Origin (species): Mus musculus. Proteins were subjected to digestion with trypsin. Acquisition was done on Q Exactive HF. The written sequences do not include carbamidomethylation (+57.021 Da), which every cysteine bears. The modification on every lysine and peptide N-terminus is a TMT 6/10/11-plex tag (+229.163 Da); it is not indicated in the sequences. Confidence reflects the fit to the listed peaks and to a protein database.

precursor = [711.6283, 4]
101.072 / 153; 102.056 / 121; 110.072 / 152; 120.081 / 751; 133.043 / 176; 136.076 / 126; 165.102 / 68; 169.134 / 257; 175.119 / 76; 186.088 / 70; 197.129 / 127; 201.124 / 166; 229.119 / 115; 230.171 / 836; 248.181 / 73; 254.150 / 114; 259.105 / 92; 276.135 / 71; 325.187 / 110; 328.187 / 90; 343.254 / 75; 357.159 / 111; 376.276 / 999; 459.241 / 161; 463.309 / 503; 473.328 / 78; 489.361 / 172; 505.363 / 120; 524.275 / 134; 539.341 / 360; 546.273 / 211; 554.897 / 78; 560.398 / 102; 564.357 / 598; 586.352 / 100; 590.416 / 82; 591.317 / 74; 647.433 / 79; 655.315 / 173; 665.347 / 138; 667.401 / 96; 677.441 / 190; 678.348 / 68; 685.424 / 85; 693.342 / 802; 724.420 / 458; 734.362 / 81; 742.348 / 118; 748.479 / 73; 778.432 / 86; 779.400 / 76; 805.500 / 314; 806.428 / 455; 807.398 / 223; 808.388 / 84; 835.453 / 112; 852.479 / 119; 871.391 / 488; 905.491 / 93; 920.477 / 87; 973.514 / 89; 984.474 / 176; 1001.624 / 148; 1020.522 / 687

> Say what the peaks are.
376.276 is y1 +K | 463.309 is y2 +S | 564.357 is y3 +T | 677.441 is y4 +L | 748.479 is y5 +A | 805.500 is y6 +G | 1001.624 is y8 +PV | 524.275 is b2 +M[+15.9949]F | 655.315 is b3 +M | 742.348 is b4 +S | 871.391 is b5 +E | 984.474 is b6 +L | 591.317 is b3-CH4SO | 678.348 is b4-CH4SO | 807.398 is b5-CH4SO | 920.477 is b6-CH4SO | 254.150 is internal PVG | 259.105 is internal SGN | 325.187 is internal PVGA | 328.187 is internal VID | 357.159 is internal CPV | 102.056 is E immonium | 120.081 is F immonium | 133.043 is C(cam) immonium | 230.171 is tag ion

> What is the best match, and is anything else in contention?
M[+15.9949]FMSELSGNVIDICPVGALTSK
Confidence: 95%